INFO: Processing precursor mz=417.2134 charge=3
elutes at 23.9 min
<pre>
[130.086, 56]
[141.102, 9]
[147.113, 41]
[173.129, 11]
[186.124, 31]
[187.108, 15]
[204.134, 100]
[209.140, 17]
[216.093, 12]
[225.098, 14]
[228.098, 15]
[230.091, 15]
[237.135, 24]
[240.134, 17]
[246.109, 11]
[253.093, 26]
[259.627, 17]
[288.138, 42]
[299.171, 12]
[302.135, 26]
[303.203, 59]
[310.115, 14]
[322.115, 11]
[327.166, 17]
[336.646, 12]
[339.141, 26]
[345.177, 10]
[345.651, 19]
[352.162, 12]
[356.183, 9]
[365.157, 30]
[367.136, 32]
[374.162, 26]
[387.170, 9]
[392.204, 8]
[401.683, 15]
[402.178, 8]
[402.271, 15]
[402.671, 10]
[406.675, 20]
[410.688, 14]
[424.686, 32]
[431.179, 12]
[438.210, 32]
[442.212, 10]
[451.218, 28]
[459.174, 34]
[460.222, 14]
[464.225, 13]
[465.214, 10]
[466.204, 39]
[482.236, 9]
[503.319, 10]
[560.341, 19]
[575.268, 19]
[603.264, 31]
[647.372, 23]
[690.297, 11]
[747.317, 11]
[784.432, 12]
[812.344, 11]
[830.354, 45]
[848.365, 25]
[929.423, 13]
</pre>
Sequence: GGDHVHSGTVVGK (near certain)
Chemical formula: C52H84N18O18 | Theoretical neutral mass: 1248.6211 Da | Mass error: -2.2 ppm | Explained intensity: 71% | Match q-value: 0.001 | Observed mass: 1248.618 Da | Residues the ladder does not order: G1-H4
Ions assigned:
204.134  y(2)
303.203  y(3)
130.086  y(1)-NH3
830.354  b(9)-H2O
147.113  y(1)
466.204  b(5)
438.210  a(5)
367.136  b(4)
424.686  b(9)++
186.124  y(2)-H2O
603.264  b(6)
365.157  b(8)-H2O++
302.135  b(6)++
253.093  internal DH
374.162  b(8)++
339.141  a(4)
848.365  b(9)
237.135  internal HV
647.372  y(7)
575.268  a(6)
560.341  y(6)
345.651  b(7)++
209.140  internal HV-CO
187.108  y(2)-NH3
228.098  internal SGT-H2O
402.271  y(4)
310.115  internal GDH
225.098  internal HS
929.423  b(10)-H2O
336.646  b(7)-H2O++
784.432  y(8)
352.162  internal DHV
246.109  internal SGT
690.297  b(7)
747.317  b(8)
465.214  b(10)-H2O++
345.177  internal SGTV
503.319  y(5)

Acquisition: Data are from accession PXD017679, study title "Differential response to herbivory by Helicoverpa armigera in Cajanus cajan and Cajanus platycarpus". Organism of origin: Cajanus cajan. Digestion: trypsin. Which instrument? Q Exactive HF.